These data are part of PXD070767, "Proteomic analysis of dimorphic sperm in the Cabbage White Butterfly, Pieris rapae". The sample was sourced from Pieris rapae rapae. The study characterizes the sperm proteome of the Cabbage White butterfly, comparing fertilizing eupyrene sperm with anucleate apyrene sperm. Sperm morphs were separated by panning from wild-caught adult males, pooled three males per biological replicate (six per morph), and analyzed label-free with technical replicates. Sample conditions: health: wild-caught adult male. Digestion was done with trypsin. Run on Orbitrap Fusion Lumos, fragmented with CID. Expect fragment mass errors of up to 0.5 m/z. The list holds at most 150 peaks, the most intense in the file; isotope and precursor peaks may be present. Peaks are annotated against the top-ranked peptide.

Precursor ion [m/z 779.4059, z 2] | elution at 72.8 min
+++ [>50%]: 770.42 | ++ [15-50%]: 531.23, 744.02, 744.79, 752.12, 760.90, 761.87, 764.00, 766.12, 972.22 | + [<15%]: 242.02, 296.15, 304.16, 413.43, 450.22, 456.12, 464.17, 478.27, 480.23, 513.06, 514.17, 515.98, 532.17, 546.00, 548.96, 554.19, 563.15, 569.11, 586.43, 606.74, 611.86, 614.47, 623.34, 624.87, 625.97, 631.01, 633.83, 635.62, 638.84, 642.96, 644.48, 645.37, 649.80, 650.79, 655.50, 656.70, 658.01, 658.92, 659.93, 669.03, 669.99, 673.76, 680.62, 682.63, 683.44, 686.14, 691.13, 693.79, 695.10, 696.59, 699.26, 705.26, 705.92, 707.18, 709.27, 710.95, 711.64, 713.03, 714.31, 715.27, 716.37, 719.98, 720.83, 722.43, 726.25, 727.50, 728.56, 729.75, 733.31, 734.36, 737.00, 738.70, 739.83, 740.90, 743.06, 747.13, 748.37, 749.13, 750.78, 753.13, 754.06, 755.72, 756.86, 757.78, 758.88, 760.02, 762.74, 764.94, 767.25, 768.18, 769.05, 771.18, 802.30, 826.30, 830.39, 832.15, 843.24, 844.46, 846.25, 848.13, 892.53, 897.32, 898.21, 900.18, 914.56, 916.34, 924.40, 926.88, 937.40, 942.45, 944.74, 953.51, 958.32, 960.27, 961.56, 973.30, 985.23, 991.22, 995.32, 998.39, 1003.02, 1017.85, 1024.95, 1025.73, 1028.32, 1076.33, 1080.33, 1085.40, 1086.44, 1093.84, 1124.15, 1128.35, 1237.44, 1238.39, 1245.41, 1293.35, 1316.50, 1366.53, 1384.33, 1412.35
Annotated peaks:
242.02 → b2
304.16 → y2
456.12 → b4-NH3
531.23 → y4
532.17 → y4 13C
569.11 → b5-NH3
623.34 → y10 2+
644.48 → y5
645.37 → y5 13C
715.27 → y6 or b6
770.42 → p-H2O 2+
843.24 → y7 or b7
897.32 → b8-NH3
898.21 → b8-NH3 13C
972.22 → y8
973.30 → y8 13C
1085.40 → y9
1086.44 → y9 13C
1237.44 → b11-NH3
1238.39 → b11-NH3 13C
1245.41 → y10
1316.50 → y11
1366.53 → b12-NH3
Proposed peptide: QLAC[Carbamidomethyl]IEQAINIER
Confidence: secure, 99%
Other candidates: none found
Modified residues: carbamidomethylation on C4
Formula: C65H112N20O22S
Calculated mass: 1556.7981 Da
Mass error: -0.5 ppm
Bond coverage: 7 of 12
Observed mass: 1556.797 Da